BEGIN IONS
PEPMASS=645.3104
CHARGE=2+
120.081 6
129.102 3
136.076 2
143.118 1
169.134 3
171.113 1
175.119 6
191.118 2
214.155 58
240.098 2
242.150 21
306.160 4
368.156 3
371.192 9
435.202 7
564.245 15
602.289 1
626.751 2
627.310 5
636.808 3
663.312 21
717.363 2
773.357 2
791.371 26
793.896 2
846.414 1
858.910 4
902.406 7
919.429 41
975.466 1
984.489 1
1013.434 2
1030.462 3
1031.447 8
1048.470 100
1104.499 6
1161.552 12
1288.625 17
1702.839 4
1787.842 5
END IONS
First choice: [Carbamidomethyl]-ALEQQVEEMR
Certainty: medium, 80%
Observed mass: 1288.606 Da
Ion assignments:
ion	m/z
y8	1048.470
a2	214.155
y7	919.429
y6	791.371
b2	242.150
y5	663.312
y4	564.245
y9	1161.552
b3	371.192
y8-NH3	1031.447
y7-NH3	902.406
y3	435.202
y1	175.119
b5	627.310
y2	306.160
y8-H2O	1030.462
y6-H2O	773.357

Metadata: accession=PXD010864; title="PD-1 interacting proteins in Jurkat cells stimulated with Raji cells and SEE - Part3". The sample originates from Homo sapiens. The sample: strain: Jurkat T cells with Raji B cells; material: cell lysate; extract: Strep-Tactin affinity purification of PD-1 complexes. Protease: trypsin. The spectra were recorded on Orbitrap Fusion Lumos. Note that fragments of known charge are reported as if singly charged.